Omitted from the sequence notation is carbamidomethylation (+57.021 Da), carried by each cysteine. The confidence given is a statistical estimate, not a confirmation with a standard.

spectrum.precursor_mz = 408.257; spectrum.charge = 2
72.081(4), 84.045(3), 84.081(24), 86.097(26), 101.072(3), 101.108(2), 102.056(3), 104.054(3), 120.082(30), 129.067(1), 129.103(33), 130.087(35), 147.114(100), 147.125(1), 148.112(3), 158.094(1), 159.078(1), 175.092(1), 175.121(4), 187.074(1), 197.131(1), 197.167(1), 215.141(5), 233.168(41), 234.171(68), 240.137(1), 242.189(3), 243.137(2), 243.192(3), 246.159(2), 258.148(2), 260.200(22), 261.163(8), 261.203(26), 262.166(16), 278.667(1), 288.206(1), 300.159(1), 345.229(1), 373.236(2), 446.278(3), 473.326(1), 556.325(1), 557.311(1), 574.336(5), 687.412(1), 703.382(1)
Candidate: KLENAIK
Estimated probability: 0.45
Other contenders: QILSNLK (0.20); something unlisted (0.35)
More than one sequence is compatible with the scan.
Observed mass: 814.499 Da
Annotation (best match): 147.11 [y1] | 130.09 [y1-NH3] | 129.10 [y1-H2O] | 86.10 [imm L/I] | 84.08 [imm K-NH3] | 260.20 [y2] | 84.05 [imm E-H2O] | 242.19 [b2] | 102.06 [imm E] | 101.11 [a1] | 687.41 [y6]

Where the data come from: Source organism: Saccharomyces cerevisiae. Freeze-dried yeast cells lysed in SDS buffer with heat and sonication, SP3 trypsin digestion; nanoflow C18 reversed-phase LC (26 min gradient) on Orbitrap Fusion, DDA, label-free (MaxQuant LFQ). The sample: method: nano C18 LC, Orbitrap Fusion DDA, label-free. The proteins underwent trypsin digestion. Fragmentation used: HCD.